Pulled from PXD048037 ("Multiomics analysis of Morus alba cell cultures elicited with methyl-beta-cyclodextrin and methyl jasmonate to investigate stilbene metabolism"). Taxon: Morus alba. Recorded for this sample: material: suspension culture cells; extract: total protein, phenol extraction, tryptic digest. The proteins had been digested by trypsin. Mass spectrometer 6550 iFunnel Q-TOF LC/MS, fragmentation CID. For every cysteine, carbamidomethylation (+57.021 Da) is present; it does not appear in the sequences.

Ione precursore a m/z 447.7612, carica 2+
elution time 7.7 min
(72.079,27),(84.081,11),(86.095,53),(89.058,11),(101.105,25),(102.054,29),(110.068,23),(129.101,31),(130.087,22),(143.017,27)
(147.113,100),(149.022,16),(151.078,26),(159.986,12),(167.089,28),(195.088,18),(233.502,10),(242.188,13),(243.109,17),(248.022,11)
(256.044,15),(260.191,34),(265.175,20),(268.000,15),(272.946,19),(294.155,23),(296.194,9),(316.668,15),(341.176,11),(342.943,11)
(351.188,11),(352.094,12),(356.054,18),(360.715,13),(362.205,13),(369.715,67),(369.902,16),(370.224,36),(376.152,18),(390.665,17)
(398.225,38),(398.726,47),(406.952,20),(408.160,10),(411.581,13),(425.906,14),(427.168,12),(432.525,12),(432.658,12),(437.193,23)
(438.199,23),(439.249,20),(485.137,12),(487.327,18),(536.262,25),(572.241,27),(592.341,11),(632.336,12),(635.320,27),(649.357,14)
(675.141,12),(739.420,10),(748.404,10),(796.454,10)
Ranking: {"VGHNQVLK": "near certain"}
Molecular formula: C39H67N13O11
Calculated monoisotopic mass: 893.5083 Da
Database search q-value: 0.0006
From protein: Putative NAD(P)H-dependent oxidoreductase 1 (L484_012247, W9RMY9)
Location: 230-237
Order not shown by the fragments: none
Peaks accounted for: imm V 72.079, imm K-NH3 84.081, imm L/I 86.095, a2 129.101, y1-NH3 130.087, y1 147.113, b3 294.155, y6++ 369.715, y7++ 398.225, precursor-NH3++ 439.249, y4 487.327, b5 536.262, b6 635.320, b7 748.404